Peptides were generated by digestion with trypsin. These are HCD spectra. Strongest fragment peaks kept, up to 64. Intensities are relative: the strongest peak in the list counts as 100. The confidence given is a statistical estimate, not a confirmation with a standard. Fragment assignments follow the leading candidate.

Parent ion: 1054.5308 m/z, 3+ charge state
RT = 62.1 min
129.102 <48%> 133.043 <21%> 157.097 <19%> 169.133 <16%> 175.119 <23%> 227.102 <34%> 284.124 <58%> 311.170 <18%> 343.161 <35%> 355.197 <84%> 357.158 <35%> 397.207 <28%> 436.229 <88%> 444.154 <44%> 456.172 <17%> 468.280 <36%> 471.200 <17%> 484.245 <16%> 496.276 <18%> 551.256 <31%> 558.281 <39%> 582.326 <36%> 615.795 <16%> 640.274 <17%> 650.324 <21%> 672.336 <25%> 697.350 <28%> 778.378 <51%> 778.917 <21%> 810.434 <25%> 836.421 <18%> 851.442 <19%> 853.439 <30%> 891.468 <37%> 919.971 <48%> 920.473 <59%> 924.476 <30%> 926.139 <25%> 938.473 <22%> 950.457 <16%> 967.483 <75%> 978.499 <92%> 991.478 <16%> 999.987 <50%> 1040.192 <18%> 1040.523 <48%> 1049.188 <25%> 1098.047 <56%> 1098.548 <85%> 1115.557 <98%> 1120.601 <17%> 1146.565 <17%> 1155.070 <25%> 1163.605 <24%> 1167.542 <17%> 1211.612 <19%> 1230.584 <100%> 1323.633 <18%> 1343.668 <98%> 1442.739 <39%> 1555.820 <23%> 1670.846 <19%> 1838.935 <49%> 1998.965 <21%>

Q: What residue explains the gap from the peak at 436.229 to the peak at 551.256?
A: The gap amounts to 115.027; the matching residue is aspartate (D) at residue mass 115.027.

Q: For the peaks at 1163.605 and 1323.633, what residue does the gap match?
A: A gap of 160.028 fits cysteine (C) with carbamidomethylation, residue mass 160.031.

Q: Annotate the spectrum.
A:
175.12 → y1 +R
436.23 → y3 +FN
551.26 → y4 +D
650.32 → y5 +V
778.38 → y6 +Q
891.47 → y7 +I
978.50 → y8 +S
1115.56 → y9 +H
558.28 → y9++
1230.58 → y10 +D
615.80 → y10++
1343.67 → y11 +I
672.34 → y11++
1442.74 → y12 +V
1555.82 → y13 +L
1670.85 → y14 +D
1838.94 → y16 +PA
919.97 → y16++
1998.97 → y17 +C(+57.02)
999.99 → y17++
1098.05 → y19++ +PV
1155.07 → y20++ +N
1211.61 → y21++ +I
157.10 → b1 +(+43.01)-L
853.44 → b8
967.48 → b9 +N
484.25 → b9++
1163.61 → b11 +PV
1323.63 → b12 +C(+57.02)
991.48 → y17-NH3++
1040.52 → y18-H2O++
950.46 → b9-NH3
129.10 → a1
227.10 → internal-PE
284.12 → internal-PAD
311.17 → internal-NPV
343.16 → internal-QVD
355.20 → internal-PEK
357.16 → internal-PVC(+57.02)
397.21 → internal-PADL
444.15 → internal-C(+57.02)PAD
468.28 → internal-PEKI
471.20 → internal-NPVC(+57.02)
496.28 → internal-PADLV
582.33 → internal-PEKIN
640.27 → internal-PVC(+57.02)PAD
133.04 → immonium C(cam)
920.47 → y16++ iso1
1098.55 → y19++ iso1

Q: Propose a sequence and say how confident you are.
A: (+43.01)-LGGDPEKINPVC(+57.02)PADLVIDHSIQVDFNR (confident, 99%)

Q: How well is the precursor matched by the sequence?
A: Expected m/z 1054.5277; deviation +3.0 ppm.

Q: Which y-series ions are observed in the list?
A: y1, y3, y4, y5, y6, y7, y8, y9, y10, y11, y12, y13, y14, y16, y17, y19, y20 and y21.

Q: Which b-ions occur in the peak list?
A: b1, b8, b9, b11 and b12.

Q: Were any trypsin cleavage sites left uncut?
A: The sequence shows 1: after K7.